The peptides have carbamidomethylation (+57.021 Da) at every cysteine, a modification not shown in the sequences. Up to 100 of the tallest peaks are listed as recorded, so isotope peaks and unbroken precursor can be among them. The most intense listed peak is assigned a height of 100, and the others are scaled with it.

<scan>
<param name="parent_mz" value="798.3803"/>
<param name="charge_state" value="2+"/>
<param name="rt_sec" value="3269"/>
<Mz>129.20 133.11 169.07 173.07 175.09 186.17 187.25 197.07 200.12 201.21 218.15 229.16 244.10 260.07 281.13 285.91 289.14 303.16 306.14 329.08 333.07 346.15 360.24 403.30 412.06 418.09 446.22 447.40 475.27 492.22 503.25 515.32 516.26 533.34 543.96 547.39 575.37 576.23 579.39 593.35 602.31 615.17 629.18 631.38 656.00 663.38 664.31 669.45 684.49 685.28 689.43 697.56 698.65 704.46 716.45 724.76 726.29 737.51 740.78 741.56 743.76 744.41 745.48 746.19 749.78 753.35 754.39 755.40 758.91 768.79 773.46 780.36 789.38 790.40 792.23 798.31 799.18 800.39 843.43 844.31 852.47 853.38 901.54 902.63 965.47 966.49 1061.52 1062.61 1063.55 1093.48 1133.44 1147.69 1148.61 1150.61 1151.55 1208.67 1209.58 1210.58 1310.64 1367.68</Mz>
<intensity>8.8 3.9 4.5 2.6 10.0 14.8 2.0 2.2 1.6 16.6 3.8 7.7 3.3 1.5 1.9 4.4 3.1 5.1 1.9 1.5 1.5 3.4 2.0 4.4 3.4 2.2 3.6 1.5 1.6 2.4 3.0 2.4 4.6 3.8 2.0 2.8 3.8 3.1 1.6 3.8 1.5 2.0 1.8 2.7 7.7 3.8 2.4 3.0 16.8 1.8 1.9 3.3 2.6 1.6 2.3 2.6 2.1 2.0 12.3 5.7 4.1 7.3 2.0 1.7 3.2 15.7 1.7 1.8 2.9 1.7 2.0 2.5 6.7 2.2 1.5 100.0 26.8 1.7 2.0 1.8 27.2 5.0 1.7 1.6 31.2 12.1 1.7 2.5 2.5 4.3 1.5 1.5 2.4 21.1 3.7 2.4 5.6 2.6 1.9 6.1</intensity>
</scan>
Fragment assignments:
* 175.09 = y1
* 306.14 = y2
* 492.22 = y3
* 593.35 = y4
* 753.35 = y5
* 852.47 = y6
* 965.47 = y7
* 1093.48 = y8
* 547.39 = y8^2
* 1150.61 = y9
* 1310.64 = y10
* 656.00 = y10^2
* 1367.68 = y11
* 684.49 = y11^2
* 740.78 = y12^2
* 229.16 = b2
* 446.22 = b4
* 503.25 = b5
* 631.38 = b6
* 744.41 = b7
* 843.43 = b8
* 289.14 = y2-17
* 201.21 = a2
* 716.45 = a7
* 789.38 = prec-18^2
* 447.40 = b4+i
* 745.48 = b7+i
* 754.39 = y5+i
* 853.38 = y6+i
* 966.49 = y7+i
* 1151.55 = y9+i
Rank 1: DLGCGKIVCTWMR - 0.99
Elemental formula: C67H110N20O19S3; Matched intensity: 43%; Cleavages seen: 12 of 12; Neutral mass: 1594.746 Da

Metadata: The biological source of the sample is Sus scrofa domesticus. Sample details: strain: Duroc; material: seminal plasma extracellular vesicles; method: nano-LC C18, Orbitrap Fusion Lumos, positive mode, data-dependent acquisition. The digesting enzyme was trypsin. Note that fragmentation was by HCD. Expect fragment mass errors of up to 0.5 m/z.